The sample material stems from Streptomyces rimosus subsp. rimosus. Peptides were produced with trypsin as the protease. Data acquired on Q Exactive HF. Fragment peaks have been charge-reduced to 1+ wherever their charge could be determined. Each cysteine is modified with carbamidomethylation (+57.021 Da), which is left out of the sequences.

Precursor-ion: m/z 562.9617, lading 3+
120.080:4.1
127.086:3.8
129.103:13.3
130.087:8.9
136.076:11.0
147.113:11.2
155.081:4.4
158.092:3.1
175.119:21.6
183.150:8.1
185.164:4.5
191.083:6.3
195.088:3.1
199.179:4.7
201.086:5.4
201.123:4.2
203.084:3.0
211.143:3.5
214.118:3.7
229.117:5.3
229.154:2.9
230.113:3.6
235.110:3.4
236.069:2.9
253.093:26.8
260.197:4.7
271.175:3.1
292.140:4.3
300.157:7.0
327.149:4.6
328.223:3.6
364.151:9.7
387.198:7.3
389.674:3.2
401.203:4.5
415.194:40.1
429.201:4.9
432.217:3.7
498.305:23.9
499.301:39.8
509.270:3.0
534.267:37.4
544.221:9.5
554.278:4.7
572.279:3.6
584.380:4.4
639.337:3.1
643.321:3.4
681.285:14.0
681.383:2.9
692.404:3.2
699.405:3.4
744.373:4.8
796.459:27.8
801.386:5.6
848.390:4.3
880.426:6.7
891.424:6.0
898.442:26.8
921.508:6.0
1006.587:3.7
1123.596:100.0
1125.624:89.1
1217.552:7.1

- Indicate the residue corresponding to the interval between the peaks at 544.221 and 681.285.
  The difference is 137.064, which corresponds to histidine (H), residue mass 137.059.

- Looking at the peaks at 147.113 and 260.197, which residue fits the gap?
  That is a gap of 113.084, so it matches leucine or isoleucine (L/I) (residue mass 113.084).

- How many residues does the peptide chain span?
  16 amino acid residues.

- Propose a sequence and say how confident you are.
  {"HDPGHHPLPN(+0.98)GGPILK": "99%"}

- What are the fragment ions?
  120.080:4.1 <n/a>
127.086:3.8 <n/a>
129.103:13.3 <y1-18>
130.087:8.9 <y1-17>
136.076:11.0 <n/a>
147.113:11.2 <y1>
155.081:4.4 <n/a>
158.092:3.1 <n/a>
175.119:21.6 <n/a>
183.150:8.1 <n/a>
185.164:4.5 <n/a>
191.083:6.3 <n/a>
195.088:3.1 <n/a>
199.179:4.7 <n/a>
201.086:5.4 <n/a>
201.123:4.2 <n/a>
203.084:3.0 <n/a>
211.143:3.5 <n/a>
214.118:3.7 <n/a>
229.117:5.3 <n/a>
229.154:2.9 <n/a>
230.113:3.6 <n/a>
235.110:3.4 <n/a>
236.069:2.9 <n/a>
253.093:26.8 <b2>
260.197:4.7 <y2>
271.175:3.1 <n/a>
292.140:4.3 <n/a>
300.157:7.0 <n/a>
327.149:4.6 <n/a>
328.223:3.6 <n/a>
364.151:9.7 <n/a>
387.198:7.3 <n/a>
389.674:3.2 <b7(2+)>
401.203:4.5 <n/a>
415.194:40.1 <n/a>
429.201:4.9 <n/a>
432.217:3.7 <n/a>
498.305:23.9 <n/a>
499.301:39.8 <n/a>
509.270:3.0 <n/a>
534.267:37.4 <n/a>
544.221:9.5 <b5>
554.278:4.7 <n/a>
572.279:3.6 <n/a>
584.380:4.4 <y6>
639.337:3.1 <n/a>
643.321:3.4 <n/a>
681.285:14.0 <b6>
681.383:2.9 <n/a>
692.404:3.2 <n/a>
699.405:3.4 <y7>
744.373:4.8 <n/a>
796.459:27.8 <y8>
801.386:5.6 <n/a>
848.390:4.3 <n/a>
880.426:6.7 <n/a>
891.424:6.0 <b8>
898.442:26.8 <n/a>
921.508:6.0 <n/a>
1006.587:3.7 <y10>
1123.596:100.0 <n/a>
1125.624:89.1 <n/a>
1217.552:7.1 <b12>

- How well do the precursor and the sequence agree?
  The calculated value is m/z 562.9619, and the resulting error is -0.3 ppm.

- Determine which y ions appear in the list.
  y1, y2, y6, y7, y8 and y10.

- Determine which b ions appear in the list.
  b2, b5, b6, b7, b8 and b12.